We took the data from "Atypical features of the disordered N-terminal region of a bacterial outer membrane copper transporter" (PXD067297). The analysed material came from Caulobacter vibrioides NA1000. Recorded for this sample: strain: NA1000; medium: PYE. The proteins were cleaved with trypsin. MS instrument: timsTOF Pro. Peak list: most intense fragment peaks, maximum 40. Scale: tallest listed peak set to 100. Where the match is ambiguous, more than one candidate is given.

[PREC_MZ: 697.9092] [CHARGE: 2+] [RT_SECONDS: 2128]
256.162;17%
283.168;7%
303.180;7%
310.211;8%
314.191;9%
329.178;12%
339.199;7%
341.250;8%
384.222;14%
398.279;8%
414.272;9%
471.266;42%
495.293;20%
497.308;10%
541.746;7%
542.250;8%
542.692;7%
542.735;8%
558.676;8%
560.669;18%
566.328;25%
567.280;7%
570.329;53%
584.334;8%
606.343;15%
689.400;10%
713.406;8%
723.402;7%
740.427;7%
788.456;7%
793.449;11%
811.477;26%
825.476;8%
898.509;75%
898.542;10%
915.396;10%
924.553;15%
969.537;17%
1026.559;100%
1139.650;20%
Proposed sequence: IAALGASIQVPAGAR, probability 99%
Chemical formula: C61H107N19O18
Monoisotopic mass: 1393.8041 Da
Mass error: -0.2 ppm
Matched intensity: 66%
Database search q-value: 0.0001
Protein's organism: Caulobacter vibrioides
Labelled peaks: b3 (256.16), y3 (303.18), int. SIQ (329.18), y5 (471.27), b6 (497.31), b7-18 (566.33), y6 (570.33), b7 (584.33), precursor-17(2+) (689.40), y8 (811.48), b9 (825.48), y9 (898.51), b10 (924.55), y10 (969.54), y11 (1026.56), y12 (1139.65)